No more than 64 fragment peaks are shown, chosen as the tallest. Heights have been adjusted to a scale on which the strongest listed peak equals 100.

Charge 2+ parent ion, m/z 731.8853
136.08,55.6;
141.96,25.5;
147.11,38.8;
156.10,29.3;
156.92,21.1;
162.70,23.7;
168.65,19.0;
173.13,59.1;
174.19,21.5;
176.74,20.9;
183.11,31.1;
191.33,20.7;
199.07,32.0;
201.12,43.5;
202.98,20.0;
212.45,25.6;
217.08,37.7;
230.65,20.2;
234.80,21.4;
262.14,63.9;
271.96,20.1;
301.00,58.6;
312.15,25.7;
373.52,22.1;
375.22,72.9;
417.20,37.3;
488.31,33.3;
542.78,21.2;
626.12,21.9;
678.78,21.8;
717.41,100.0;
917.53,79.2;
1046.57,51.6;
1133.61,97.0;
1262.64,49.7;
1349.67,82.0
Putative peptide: ISESEK[Lactyl]TQILDK
Estimated confidence: 90%
Matched intensity: 66%; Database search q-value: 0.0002
Labelled peaks: y1 at 147.11, y2 at 262.14, y3 at 375.22, y4 at 488.31, y6 at 717.41, y7 at 917.53, y8 at 1046.57, y9 at 1133.61, y10 at 1262.64, y11 at 1349.67, b2 at 201.12, b4 at 417.20, b2-H2O at 183.11, b3-H2O at 312.15, a2 at 173.13, SE-H2O internal at 199.07, SE internal at 217.08

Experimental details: Biological source: Frankliniella sp. BIOUG14947-G11. Experimental condition: material: whole insect; extract: anti-lactyllysine immunoaffinity enrichment. Peptides were generated by digestion with trypsin. Run on Q Exactive HF, fragmented with HCD.